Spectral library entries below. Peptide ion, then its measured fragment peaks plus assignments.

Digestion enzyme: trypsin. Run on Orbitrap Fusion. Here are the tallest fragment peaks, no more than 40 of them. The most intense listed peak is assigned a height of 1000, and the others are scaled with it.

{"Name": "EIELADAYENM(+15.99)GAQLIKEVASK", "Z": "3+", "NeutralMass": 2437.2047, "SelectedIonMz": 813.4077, "peaks": [[173.424, 171], [197.128, 428], [215.138, 752, "a2"], [225.123, 307, "b2-H2O"], [234.144, 118, "y2"], [243.133, 311, "b2"], [305.182, 210, "y3"], [354.165, 450, "b3-H2O"], [372.176, 363, "b3"], [402.234, 685], [404.250, 107, "y4"], [467.250, 261, "b4-H2O"], [501.301, 143], [533.290, 125, "y5"], [661.387, 205, "y6"], [702.877, 219, "y13++"], [767.397, 243, "y14++"], [778.753, 109], [798.505, 153], [816.932, 149, "y15-CH4SO++"], [848.931, 468, "y15++"], [852.447, 155, "y16-CH4SO++"], [884.451, 408, "y16++"], [909.964, 216, "y17-CH4SO++"], [933.448, 116, "y17-NH3++"], [941.964, 1000, "y17++"], [945.478, 294, "y18-CH4SO++"], [953.450, 103], [968.611, 140], [968.975, 98, "y18-NH3++"], [977.481, 949, "y18++"], [1002.521, 155], [1034.022, 385, "y19++"], [1066.548, 124, "y20-CH4SO++"], [1082.656, 195], [1090.036, 139, "y20-NH3++"], [1098.550, 324, "y20++"], [1126.625, 107], [1143.670, 180, "y11"], [1181.712, 108]]}
ID confidence: 99%

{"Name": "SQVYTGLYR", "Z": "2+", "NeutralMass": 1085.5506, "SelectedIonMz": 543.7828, "peaks": [[105.066, 227], [120.080, 61], [129.102, 211], [130.086, 43], [136.075, 260, "imm Y"], [143.117, 42], [147.113, 67], [173.451, 131], [175.119, 104, "y1"], [181.060, 177], [185.164, 107], [188.103, 51, "a2"], [197.129, 43], [198.087, 39, "b2-H2O"], [199.071, 97, "b2-NH3"], [199.180, 62], [213.160, 43], [216.098, 1000, "b2"], [235.143, 64], [270.145, 41], [298.140, 71, "b3-NH3"], [315.166, 225, "b3"], [338.183, 37, "y2"], [420.539, 43], [491.257, 117, "y4-NH3"], [500.308, 58], [508.288, 196, "y4"], [534.253, 116], [535.271, 50, "precursor-NH3++"], [590.271, 38], [601.367, 131], [609.335, 357, "y5"], [683.299, 38], [685.823, 38], [759.346, 36], [772.398, 912, "y6"], [844.367, 38], [859.449, 69], [871.466, 950, "y7"], [982.494, 66, "y8-NH3"]]}
ID confidence: 99%

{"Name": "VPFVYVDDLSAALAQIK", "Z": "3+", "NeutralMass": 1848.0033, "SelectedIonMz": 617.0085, "peaks": [[151.843, 67], [157.132, 104, "int. AL-CO"], [171.866, 77], [173.453, 984], [173.462, 329], [185.127, 102, "int. AL"], [190.258, 92], [197.127, 87, "b2"], [200.104, 115, "int. AQ"], [230.112, 96, "int. SAA"], [231.059, 101, "int. DD"], [256.164, 100, "int. AAL"], [260.193, 122, "y2"], [322.591, 92], [344.196, 151, "b3"], [384.228, 96], [388.254, 93, "y3"], [459.292, 655, "y4"], [484.584, 103], [484.690, 131], [484.764, 119], [507.264, 122], [547.293, 102], [559.282, 299], [568.288, 126], [572.376, 804, "y5"], [594.798, 242], [606.325, 323, "b5"], [643.413, 977, "y6"], [705.387, 124, "b6"], [714.443, 538, "y7"], [750.377, 103], [801.484, 631, "y8"], [836.384, 114], [935.450, 1000, "b8"], [1048.542, 117, "b9"], [1117.552, 291, "b10-H2O"], [1377.998, 116]]}
ID confidence: 98%